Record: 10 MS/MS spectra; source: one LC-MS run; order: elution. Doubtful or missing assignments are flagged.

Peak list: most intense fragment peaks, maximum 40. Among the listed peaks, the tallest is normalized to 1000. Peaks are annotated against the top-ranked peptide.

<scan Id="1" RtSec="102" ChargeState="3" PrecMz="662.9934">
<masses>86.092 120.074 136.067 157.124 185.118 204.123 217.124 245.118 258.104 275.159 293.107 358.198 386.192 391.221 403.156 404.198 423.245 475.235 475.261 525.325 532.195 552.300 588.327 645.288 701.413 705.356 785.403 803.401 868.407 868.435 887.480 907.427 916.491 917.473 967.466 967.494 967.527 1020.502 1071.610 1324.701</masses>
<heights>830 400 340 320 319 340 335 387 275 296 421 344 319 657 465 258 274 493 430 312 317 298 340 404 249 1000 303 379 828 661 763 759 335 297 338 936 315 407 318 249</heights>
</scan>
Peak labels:
705.356	y6+
868.407	y7+
967.494	y8+
1324.701	y11+
258.104	b2+
907.427	b7+
1020.502	b8+
475.235	y8-H2O++
403.156	b3-H2O+
532.195	b4-H2O+
645.288	b5-H2O+
Sequences that fit:
  EQYEIPFIVYANEPFK, 0.90

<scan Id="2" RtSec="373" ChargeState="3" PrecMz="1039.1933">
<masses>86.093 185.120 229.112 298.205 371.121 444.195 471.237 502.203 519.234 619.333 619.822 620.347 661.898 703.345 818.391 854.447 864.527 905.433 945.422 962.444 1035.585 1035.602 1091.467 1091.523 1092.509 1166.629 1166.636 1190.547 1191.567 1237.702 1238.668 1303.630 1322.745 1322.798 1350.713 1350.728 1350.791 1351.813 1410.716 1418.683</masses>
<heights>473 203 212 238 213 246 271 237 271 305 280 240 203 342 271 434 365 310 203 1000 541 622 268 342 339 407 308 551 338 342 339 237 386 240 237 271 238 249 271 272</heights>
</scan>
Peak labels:
519.234	y4+
818.391	y7+
905.433	y8+
1303.630	y23++
864.527	b8-CH4SO+
86.093	imm L/I
Sequences that fit:
  ALLVLRM[Oxidation]DGDVAILEDIVEESDALNEEK, 0.55
  another sequence or form, 0.45

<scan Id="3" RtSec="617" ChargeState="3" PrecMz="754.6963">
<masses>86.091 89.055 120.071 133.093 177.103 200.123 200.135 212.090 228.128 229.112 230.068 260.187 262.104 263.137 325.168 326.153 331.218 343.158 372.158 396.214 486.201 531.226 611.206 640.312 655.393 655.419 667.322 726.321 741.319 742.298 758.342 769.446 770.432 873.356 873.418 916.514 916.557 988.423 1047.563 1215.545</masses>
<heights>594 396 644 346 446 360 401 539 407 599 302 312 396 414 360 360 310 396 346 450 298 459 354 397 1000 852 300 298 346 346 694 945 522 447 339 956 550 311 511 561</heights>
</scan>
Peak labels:
655.419	y6+
769.446	y7+
916.514	y8+
1047.563	y9+
873.418	b8+
1215.545	b11+
343.158	internal-DLN
Sequences that fit:
  KLGMDNVDLNDMFNPNIALK, 0.90

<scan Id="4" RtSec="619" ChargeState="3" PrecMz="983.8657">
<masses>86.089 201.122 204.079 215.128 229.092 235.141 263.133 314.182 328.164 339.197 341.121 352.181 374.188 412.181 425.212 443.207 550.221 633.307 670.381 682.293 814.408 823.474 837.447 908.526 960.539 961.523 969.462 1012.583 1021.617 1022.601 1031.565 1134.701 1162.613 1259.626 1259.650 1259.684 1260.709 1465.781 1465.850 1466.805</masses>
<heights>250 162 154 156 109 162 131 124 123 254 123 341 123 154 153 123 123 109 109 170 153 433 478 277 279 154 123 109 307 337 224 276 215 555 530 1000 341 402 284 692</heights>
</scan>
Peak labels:
823.474	y7+
960.539	y8+
1031.565	y9+
1162.613	y10+
1259.650	y11+
443.207	b4+
908.526	b8+
1021.617	b9+
1134.701	b10+
425.212	b4-H2O+
Sequences that fit:
  ALEEVRPILIESNLLPMAHSSILFTR, 0.90

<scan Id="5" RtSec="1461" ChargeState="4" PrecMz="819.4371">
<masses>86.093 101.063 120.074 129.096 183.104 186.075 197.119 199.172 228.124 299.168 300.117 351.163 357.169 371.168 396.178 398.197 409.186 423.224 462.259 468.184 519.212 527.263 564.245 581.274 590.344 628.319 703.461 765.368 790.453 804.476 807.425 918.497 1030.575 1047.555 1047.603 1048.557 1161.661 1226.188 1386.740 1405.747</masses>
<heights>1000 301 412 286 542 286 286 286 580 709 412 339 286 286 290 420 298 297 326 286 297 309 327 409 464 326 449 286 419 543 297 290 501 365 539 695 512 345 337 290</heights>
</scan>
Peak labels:
299.168	b3+
527.263	b5+
1386.740	y12-NH3+
581.274	b6-NH3+
807.425	b8-NH3+
Sequences that fit:
  LNANNALIIDKPSVNFFDQLENTITSVRK, 0.60
  another sequence or form, 0.40

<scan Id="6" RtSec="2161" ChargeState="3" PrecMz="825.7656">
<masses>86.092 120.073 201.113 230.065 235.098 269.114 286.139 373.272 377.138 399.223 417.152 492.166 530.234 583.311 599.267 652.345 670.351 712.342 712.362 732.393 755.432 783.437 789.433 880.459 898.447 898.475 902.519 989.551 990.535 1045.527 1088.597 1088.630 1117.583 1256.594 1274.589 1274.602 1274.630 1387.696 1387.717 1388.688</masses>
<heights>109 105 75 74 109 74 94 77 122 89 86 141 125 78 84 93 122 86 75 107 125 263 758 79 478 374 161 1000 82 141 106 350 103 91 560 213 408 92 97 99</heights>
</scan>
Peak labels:
789.433	y7+
902.519	y8+
989.551	y9+
1088.630	y10+
583.311	b5+
670.351	b6+
783.437	b7+
898.475	b8+
1045.527	b9+
1274.602	b11+
1387.696	b12+
652.345	b6-H2O+
880.459	b8-H2O+
1256.594	b11-H2O+
Sequences that fit:
  ERLPSSIDFNDLVSIGTEELIK, 0.90

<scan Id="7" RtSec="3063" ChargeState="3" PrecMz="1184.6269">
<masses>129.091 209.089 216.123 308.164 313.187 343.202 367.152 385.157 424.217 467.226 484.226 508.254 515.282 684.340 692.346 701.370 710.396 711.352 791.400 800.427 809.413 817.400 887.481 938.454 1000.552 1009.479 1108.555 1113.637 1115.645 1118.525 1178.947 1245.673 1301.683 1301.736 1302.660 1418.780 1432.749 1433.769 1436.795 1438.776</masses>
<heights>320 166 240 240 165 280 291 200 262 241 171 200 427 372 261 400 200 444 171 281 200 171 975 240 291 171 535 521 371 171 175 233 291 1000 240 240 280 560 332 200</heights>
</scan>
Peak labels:
343.202	y3+
701.370	y6+
800.427	y7+
887.481	y8+
1000.552	y9+
1113.637	y10+
1301.683	y12+
1432.749	y13+
809.413	b8+
938.454	b9+
1009.479	b10+
1108.555	b11+
1436.795	b14+
684.340	y6-NH3+
692.346	b7-H2O+
791.400	b8-H2O+
1418.780	b14-H2O+
1178.947	prec-NH3+++
313.187	internal-PSK
Sequences that fit:
  ESVSVAHVEAVSKLPSKEELMGMLLSVWTAPAR, 0.90

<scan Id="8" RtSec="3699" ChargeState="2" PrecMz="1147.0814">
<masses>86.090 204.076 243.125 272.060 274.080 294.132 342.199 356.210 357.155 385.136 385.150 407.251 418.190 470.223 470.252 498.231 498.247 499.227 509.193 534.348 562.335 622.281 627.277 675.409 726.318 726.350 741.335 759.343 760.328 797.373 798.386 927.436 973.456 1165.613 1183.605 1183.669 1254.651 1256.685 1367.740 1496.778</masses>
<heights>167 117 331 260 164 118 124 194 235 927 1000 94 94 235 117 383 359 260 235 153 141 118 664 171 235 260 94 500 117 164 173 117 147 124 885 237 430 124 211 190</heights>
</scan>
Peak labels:
509.193	y4+
622.281	y5+
759.343	y6+
973.456	y8+
1183.605	y10+
385.150	b3+
498.231	b4+
627.277	b5+
741.335	y6-H2O+
1165.613	y10-H2O+
357.155	a3+
342.199	internal-ELV
675.409	internal-PITLHL
Sequences that fit:
  [Gln->pyro-Glu]-QC[Carbamidomethyl]LLEAAELVPITLHLSC[Carbamidomethyl]DK, 0.90

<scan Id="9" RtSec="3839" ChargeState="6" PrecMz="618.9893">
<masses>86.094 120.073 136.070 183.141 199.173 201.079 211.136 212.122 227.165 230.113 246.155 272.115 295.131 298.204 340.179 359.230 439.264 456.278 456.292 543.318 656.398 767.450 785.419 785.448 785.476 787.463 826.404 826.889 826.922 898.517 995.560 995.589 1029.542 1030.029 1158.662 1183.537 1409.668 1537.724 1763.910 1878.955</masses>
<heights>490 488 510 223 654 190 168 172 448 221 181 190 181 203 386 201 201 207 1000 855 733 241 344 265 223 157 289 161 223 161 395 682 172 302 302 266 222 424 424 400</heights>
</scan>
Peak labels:
246.155	y2+
456.292	y4+
543.318	y5+
656.398	y6+
785.448	y7+
995.589	y9+
1158.662	y10+
1409.668	b12+
1537.724	b13+
1763.910	b15+
439.264	y4-NH3+
767.450	y7-H2O+
1029.542	b18-H2O++
1030.029	b18-NH3++
230.113	internal-TQ
86.094	imm L/I
Sequences that fit:
  LLAEAFDHFVEHQLINPTFVTQYPIEISPLAR, 0.90

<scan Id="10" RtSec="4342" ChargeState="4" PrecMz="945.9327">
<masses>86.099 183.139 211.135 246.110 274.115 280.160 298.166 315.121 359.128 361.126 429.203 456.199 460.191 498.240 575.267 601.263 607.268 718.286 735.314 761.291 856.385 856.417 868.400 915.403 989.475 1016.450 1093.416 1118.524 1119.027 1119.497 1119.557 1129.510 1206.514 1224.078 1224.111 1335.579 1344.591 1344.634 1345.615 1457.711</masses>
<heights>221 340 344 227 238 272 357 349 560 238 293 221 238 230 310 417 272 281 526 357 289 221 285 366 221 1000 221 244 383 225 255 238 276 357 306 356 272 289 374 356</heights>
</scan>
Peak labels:
856.417	y7+
1016.450	y8+
1344.634	y11+
1457.711	y12+
1118.524	y20++
735.314	b6+
1206.514	b10+
1335.579	b11+
718.286	b6-NH3+
915.403	b8-H2O+
246.110	internal-SAS
601.263	internal-PTC[Carbamidomethyl]LE
86.099	imm L/I
1119.027	y20++ 13C
Sequences that fit:
  IGEQFC[Carbamidomethyl]PTC[Carbamidomethyl]LEPISSMSASDIISQIC[Carbamidomethyl]HLEENSK, 0.90

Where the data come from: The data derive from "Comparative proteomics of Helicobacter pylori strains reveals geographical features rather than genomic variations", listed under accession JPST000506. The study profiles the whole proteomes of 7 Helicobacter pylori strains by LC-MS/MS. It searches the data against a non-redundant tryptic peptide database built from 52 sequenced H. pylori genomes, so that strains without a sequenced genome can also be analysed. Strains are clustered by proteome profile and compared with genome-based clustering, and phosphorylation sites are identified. Bacterial cell lysates digested with trypsin, with phosphopeptide analysis; LC-MS/MS on Q Exactive and TripleTOF 5600 instruments. The digesting enzyme was trypsin.